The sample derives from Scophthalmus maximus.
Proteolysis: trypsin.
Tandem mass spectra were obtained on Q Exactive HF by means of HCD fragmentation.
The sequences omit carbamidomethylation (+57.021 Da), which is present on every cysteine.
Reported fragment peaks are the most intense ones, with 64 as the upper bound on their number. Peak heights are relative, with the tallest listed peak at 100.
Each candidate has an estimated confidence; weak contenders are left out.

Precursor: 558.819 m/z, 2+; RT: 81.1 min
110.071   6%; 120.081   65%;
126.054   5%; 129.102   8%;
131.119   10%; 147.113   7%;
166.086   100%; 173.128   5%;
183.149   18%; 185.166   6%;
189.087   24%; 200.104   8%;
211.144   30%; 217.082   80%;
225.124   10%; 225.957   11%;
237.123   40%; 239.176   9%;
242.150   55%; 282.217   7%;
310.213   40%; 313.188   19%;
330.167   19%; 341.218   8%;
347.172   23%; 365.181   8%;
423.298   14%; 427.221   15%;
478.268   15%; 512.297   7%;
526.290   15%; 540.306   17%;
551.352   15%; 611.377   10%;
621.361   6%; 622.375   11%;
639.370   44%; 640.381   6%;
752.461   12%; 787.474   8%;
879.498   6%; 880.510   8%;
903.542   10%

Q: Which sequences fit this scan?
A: SELPLVIQAF
How sure: near certain, 99%

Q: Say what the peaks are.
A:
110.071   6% unassigned; 120.081   65% imm F;
126.054   5% unassigned; 129.102   8% unassigned;
131.119   10% unassigned; 147.113   7% unassigned;
166.086   100% y1; 173.128   5% unassigned;
183.149   18% int. LP-CO; 185.166   6% unassigned;
189.087   24% a2; 200.104   8% int. QA;
211.144   30% int. LP; 217.082   80% b2;
225.124   10% unassigned; 225.957   11% unassigned;
237.123   40% y2; 239.176   9% unassigned;
242.150   55% int. IQ; 282.217   7% unassigned;
310.213   40% int. PLV; 313.188   19% int. IQA;
330.167   19% b3; 341.218   8% int. VIQ;
347.172   23% y3-H2O; 365.181   8% y3;
423.298   14% int. LPLV; 427.221   15% b4;
478.268   15% y4; 512.297   7% unassigned;
526.290   15% unassigned; 540.306   17% b5;
551.352   15% unassigned; 611.377   10% a6;
621.361   6% b6-H2O; 622.375   11% unassigned;
639.370   44% b6; 640.381   6% unassigned;
752.461   12% b7; 787.474   8% y7;
879.498   6% unassigned; 880.510   8% b8;
903.542   10% unassigned

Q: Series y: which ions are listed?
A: y1, y2, y3, y4 and y7.

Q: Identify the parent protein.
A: Guanine nucleotide-binding protein G(i) subunit alpha-2 (SMAX5B_002208, A0A2U9BFU0), residues 174 to 183 (not unique: other genes encoding it, 2).